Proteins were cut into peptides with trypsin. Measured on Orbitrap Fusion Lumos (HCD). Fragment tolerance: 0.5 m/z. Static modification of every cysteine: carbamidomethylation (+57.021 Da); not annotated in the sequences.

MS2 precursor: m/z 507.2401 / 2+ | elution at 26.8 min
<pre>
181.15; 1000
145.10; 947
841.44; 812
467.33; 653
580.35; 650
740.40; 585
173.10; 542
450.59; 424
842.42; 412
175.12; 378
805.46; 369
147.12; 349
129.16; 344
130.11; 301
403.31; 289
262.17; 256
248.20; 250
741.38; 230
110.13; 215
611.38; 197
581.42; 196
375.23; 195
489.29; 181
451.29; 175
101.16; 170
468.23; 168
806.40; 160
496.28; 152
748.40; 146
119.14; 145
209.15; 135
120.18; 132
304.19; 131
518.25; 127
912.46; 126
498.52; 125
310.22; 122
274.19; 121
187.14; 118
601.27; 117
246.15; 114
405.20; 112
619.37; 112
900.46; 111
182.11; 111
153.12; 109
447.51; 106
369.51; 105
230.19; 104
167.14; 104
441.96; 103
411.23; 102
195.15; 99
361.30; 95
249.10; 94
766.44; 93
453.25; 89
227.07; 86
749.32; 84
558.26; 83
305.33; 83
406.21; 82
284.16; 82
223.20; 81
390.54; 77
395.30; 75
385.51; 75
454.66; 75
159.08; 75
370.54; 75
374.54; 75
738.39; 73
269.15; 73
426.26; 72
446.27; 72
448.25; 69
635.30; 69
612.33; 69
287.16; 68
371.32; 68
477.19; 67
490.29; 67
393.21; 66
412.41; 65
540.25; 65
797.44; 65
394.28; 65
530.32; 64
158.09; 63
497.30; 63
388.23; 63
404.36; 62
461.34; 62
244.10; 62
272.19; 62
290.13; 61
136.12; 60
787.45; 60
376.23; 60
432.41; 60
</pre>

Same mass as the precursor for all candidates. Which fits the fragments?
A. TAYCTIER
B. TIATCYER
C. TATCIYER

Candidate C. Count the b and y ions that match: 7 for A, 4 for B and 10 for C.

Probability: 99%
Assignments:
145.10	a2
841.44	y6
467.33	y3
580.35	y4
740.40	y5
173.10	b2
842.42	y6 M+1
175.12	y1
741.38	y5 M+1
581.42	y4 M+1
468.23	y3 M+1
304.19	y2
912.46	y7
498.52	precursor-H2O++
274.19	b3
246.15	a3
287.16	y2-NH3
158.09	y1-NH3
136.12	imm. Y